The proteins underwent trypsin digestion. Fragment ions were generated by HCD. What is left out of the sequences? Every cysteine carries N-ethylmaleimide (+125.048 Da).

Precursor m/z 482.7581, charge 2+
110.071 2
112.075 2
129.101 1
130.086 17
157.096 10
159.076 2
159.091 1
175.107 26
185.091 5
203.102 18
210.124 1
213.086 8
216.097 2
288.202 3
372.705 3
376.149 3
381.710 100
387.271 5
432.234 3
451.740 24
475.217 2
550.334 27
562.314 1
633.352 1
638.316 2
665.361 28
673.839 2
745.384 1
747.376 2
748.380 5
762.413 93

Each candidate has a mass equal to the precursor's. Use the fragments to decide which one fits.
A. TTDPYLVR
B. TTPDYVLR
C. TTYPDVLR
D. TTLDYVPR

Final answer: B, TTPDYVLR.

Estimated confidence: high
Explained peaks:
a2 175.107
b2-H2O 185.091
b2 203.102
int PD 213.086
y2 288.202
y6-H2O²⁺ 372.705
int PDY 376.149
y6²⁺ 381.710
y3 387.271
y7²⁺ 432.234
int PDYV 475.217
y4 550.334
y5 665.361
y6-NH3 745.384
y6 762.413